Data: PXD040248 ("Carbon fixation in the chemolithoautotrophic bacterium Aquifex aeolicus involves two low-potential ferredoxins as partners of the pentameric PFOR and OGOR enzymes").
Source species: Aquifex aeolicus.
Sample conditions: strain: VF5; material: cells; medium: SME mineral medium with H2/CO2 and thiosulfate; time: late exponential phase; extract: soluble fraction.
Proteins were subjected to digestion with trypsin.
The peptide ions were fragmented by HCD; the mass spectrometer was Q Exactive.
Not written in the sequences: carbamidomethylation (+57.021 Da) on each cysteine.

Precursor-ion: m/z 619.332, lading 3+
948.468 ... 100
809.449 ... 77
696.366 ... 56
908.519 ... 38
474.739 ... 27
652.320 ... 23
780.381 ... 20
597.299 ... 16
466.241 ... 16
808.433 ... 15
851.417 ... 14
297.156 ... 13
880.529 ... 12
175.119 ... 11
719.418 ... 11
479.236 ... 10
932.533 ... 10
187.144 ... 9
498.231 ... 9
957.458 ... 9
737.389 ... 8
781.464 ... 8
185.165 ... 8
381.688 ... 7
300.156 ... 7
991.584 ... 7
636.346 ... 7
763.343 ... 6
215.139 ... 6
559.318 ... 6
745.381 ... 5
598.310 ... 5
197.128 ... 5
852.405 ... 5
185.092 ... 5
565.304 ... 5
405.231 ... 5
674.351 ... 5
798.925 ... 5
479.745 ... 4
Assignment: ERPDVVLVPAQWGYAR
Reliability: firm
Modified residues: none | Elemental formula: C85H130N24O23 | Theoretical neutral mass: 1854.9741 Da | Explained intensity: 73% | Cleavages seen: 11 of 15 | Protein match: CN hydrolase domain-containing protein (aq_103, O66508)
Fragment annotation: {"175.119": "y1", "466.241": "y4", "652.320": "y5", "780.381": "y6", "851.417": "y7", "948.468": "y8", "474.739": "y8++", "737.389": "y13++", "498.231": "b4", "597.299": "b5", "696.366": "b6", "809.449": "b7", "405.231": "b7++", "908.519": "b8", "880.529": "a8", "197.128": "internal VP", "297.156": "internal PAQ"}
Probably mixed in: TIGEIISDAPDADGEVVR (3+), giving b2 215.139, y5 559.318, y6 674.351, y7 745.381, y9 957.458